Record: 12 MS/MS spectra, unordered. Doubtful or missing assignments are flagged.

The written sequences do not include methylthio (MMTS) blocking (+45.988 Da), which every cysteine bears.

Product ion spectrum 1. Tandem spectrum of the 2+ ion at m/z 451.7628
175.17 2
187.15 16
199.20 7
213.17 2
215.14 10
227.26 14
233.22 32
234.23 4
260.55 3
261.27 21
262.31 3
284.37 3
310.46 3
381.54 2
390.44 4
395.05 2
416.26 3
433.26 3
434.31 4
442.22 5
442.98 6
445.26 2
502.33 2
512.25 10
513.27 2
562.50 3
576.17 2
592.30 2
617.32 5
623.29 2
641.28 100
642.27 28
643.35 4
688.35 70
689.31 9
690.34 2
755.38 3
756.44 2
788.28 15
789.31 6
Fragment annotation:
- a2, 187.15
- b2, 215.14
- y5, 617.32
- b6, 643.35
- y6, 688.35
- y6 iso1, 689.31
- b7, 756.44
Putative IDs:
1) TLADLELK - 80%
Neutral mass: 901.511 Da

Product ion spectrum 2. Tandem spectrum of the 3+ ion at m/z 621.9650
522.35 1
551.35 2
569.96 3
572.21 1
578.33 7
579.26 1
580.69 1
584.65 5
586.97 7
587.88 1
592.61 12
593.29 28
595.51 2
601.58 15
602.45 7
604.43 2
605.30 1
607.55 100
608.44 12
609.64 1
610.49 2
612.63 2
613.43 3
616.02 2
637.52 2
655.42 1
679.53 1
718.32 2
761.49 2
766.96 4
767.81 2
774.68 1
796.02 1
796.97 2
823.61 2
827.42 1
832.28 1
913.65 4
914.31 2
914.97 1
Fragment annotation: no assignments
Putative IDs: no confident match
Neutral mass: 1862.873 Da

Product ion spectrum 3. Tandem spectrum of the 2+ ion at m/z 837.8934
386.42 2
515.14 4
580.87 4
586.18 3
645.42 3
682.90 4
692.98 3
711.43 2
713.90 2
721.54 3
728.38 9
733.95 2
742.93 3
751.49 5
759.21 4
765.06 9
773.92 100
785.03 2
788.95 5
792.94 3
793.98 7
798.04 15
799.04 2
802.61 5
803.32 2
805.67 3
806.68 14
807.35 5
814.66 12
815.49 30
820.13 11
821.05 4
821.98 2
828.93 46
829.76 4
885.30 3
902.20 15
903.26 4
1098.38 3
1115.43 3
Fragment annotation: no assignments
Putative IDs: none found
Neutral mass: 1673.772 Da

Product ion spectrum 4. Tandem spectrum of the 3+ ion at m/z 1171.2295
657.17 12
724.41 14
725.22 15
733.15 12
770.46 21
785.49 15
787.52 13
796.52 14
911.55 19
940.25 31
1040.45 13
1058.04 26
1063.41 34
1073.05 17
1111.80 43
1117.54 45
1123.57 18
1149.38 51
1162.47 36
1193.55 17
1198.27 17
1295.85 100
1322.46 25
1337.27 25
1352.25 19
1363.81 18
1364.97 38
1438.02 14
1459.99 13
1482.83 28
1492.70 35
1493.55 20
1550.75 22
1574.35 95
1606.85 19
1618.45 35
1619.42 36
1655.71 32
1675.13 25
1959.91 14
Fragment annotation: no assignments
Putative IDs: no reliable match
Neutral mass: 3510.667 Da

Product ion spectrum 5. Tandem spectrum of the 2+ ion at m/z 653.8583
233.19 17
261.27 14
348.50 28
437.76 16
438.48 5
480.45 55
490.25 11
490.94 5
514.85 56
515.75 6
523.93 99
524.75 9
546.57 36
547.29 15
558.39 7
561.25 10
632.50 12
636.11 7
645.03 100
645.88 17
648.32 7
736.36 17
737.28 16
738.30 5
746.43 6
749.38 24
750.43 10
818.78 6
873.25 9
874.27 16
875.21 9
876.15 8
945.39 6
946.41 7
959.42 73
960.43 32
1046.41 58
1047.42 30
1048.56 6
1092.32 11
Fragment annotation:
- a2, 233.19
- b2, 261.27
- y9 2+, 480.45
- y10-H2O 2+, 514.85
- y10 2+, 523.93
- b5, 558.39
- y5, 561.25
- parent-H2O 2+, 645.03
- y6, 648.32
- b7, 746.43
- y7, 749.38
- y7 iso1, 750.43
- y9, 959.42
- y9 iso1, 960.43
- y10, 1046.41
- y10 iso1, 1047.42
Putative IDs:
1) FLSPITSGESLR - 55%
Neutral mass: 1305.702 Da

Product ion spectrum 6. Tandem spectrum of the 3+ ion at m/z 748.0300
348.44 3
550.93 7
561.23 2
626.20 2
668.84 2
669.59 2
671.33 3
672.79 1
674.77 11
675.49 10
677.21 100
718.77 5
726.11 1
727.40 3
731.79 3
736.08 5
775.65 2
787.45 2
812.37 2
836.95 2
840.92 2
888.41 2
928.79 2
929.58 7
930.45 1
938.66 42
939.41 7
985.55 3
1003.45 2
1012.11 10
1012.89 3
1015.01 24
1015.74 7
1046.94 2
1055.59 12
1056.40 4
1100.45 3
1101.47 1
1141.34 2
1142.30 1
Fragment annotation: no assignments
Putative IDs: no confident match
Neutral mass: 2241.068 Da

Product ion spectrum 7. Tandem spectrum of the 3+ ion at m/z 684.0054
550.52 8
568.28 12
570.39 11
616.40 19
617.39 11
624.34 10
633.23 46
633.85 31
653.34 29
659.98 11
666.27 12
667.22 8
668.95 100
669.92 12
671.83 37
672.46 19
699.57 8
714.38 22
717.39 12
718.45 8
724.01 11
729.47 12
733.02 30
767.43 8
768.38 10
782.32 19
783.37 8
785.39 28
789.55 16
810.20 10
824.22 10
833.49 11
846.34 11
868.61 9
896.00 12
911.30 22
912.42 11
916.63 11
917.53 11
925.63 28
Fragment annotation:
- b11 2+ or b6-NH3, 653.34
- b12 2+, 717.39
- b14 2+, 846.34
- b15 2+, 896.00
Putative IDs:
1) EPQEADLEHQKQEEVLK - 55%
Neutral mass: 2048.994 Da

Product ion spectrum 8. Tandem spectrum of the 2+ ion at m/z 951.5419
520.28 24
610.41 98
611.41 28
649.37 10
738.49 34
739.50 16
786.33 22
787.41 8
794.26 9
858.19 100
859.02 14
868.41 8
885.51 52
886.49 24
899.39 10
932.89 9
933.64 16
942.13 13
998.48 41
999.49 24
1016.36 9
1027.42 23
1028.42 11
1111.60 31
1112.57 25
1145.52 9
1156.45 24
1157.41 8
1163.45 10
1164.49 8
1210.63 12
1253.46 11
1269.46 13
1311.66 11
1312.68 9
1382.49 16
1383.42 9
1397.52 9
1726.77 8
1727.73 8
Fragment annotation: no assignments
Putative IDs: unknown
Neutral mass: 1901.069 Da

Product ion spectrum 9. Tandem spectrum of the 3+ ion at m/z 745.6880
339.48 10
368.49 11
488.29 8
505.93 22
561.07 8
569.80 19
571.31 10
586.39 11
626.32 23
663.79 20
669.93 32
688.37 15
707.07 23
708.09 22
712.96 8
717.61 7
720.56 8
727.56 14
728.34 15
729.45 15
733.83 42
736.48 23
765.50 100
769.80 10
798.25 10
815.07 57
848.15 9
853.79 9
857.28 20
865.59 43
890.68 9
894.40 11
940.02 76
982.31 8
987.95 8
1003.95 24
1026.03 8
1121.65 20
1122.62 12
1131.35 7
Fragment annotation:
- b4-H2O, 488.29
- y9 2+, 505.93
- y10 2+, 569.80
- y11 2+, 626.32
- y17 3+, 669.93
- b6-H2O, 688.37
- y13 2+, 765.50
- y14 2+, 815.07
- y15 2+, 865.59
- y16 2+, 940.02
- y17 2+, 1003.95
Putative IDs:
1) EVQCTVDYIQPGLEGRPER - 90%
Modifications: only the fixed ones; Molecular formula: C94H151N27O32S2; Explained intensity: 52%; Protein match: Micrococcal nuclease (BEMITA_LOCUS5712, A0A9P0A7Z3); Position in protein: 381-399; Taxon: Bemisia tabaci; Neutral mass: 2234.042 Da

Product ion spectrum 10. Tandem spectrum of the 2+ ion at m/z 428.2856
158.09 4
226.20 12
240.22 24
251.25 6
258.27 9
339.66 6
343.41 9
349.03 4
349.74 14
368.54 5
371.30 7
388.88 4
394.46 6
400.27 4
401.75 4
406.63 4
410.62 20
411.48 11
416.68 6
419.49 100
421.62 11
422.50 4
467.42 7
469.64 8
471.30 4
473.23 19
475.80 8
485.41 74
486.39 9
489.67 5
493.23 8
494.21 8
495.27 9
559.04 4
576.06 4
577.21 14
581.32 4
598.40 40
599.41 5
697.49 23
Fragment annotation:
- b3-H2O, 240.22
- b3, 258.27
- parent-H2O 2+, 419.49
- y4-H2O, 467.42
- y4, 485.41
- y4 iso1, 486.39
- y5, 598.40
- y5 iso1, 599.41
- y6, 697.49
Putative IDs:
1) GTVLPIKK - 90%
Modifications: none; Molecular formula: C40H74N10O10; Explained intensity: 55%; Protein match: 60S ribosomal protein L13 (BEMITA_LOCUS9906, A0A9P0F7L6); Position in protein: 153-160; Taxon: Bemisia tabaci; Neutral mass: 854.557 Da

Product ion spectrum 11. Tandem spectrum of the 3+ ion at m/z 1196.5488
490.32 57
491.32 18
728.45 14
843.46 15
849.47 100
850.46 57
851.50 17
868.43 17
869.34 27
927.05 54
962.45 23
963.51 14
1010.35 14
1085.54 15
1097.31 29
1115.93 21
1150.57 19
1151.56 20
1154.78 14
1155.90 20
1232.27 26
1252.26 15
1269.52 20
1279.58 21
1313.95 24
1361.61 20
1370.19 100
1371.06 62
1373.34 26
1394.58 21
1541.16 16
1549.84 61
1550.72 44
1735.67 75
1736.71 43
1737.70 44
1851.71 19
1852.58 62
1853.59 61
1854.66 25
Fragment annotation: no assignments
Putative IDs: unknown
Neutral mass: 3586.625 Da

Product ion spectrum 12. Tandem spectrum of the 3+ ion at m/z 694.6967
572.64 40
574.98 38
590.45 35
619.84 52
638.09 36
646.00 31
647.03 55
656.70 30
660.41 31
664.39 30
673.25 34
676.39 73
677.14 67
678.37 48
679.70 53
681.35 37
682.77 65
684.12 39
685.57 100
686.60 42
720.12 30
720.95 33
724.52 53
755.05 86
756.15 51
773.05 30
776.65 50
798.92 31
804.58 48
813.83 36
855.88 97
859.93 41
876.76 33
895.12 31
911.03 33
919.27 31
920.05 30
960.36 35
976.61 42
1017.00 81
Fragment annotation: no assignments
Putative IDs: none found
Neutral mass: 2081.068 Da

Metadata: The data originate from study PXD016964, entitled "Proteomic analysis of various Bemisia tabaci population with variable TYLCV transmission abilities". The sample analysed here came from Bemisia tabaci. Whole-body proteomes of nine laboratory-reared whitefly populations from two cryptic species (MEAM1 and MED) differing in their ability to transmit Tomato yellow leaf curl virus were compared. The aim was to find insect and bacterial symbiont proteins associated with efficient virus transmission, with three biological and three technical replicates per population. Sample details: material: whole adult insects; medium: cotton seedlings. Peptides were produced with trypsin as the protease. Spectra from LTQ Orbitrap Velos. Fragments were measured at unit resolution, so match them within 0.5 m/z.